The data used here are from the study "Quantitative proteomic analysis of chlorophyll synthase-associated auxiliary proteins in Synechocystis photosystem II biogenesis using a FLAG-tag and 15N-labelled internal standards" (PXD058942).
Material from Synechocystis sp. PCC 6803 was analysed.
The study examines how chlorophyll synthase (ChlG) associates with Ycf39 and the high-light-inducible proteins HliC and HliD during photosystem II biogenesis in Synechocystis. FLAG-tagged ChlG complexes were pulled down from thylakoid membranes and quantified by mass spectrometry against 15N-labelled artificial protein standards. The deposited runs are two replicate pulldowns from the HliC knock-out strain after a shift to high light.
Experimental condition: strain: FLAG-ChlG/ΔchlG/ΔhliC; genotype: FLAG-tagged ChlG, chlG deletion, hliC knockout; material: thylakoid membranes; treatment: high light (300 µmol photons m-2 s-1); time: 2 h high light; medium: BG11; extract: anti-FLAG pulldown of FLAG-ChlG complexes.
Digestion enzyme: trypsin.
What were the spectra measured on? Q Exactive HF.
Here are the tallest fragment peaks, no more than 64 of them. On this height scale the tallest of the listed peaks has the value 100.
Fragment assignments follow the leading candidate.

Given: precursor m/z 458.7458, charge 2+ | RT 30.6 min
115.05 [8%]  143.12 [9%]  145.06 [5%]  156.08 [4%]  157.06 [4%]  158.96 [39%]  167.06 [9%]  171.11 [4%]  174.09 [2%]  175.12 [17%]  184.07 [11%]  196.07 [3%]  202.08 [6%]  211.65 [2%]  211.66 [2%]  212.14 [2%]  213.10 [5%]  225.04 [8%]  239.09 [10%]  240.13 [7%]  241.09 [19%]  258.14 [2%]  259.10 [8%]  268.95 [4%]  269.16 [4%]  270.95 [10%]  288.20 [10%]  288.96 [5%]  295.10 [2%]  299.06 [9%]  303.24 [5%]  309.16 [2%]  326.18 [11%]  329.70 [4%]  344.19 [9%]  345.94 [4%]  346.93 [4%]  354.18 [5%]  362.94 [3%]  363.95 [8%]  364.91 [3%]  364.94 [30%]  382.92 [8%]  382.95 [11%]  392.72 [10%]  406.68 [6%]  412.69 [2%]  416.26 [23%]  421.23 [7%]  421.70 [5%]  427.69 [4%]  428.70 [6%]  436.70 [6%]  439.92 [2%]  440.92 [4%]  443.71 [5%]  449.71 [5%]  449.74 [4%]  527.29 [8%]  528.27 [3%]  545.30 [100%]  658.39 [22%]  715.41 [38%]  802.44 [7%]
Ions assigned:
ion	m/z
y_1	175.12
y_2	288.20
y_3	416.26
y_4	545.30
y_5	658.39
y_5^2+	329.70
y_6	715.41
y_7	802.44
b_2	115.05
b_3	202.08
b_4	259.10
y_4-H2O	527.29
y_4-NH3	528.27
y_7-H2O^2+	392.72
y_8-H2O^2+	421.23
b_3-H2O	184.07
b_4-H2O	241.09
b_5-H2O	354.18
a_3	174.09
precursor-H2O^2+	449.74
int. GI-CO	143.12
int. GS	145.06
int. GI	171.11
int. SGI-H2O	240.13
int. SGI	258.14
Putative peptide: GGSGIEQLR
Confidence: very high, 99%
Molecular formula: C37H65N13O14; Theoretical neutral mass: 915.4774 Da; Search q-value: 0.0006; From protein: Small ribosomal subunit protein uS3 (rpsC, P73314); Precursor neutral mass: 915.477 Da; Residues whose order the peaks leave open: none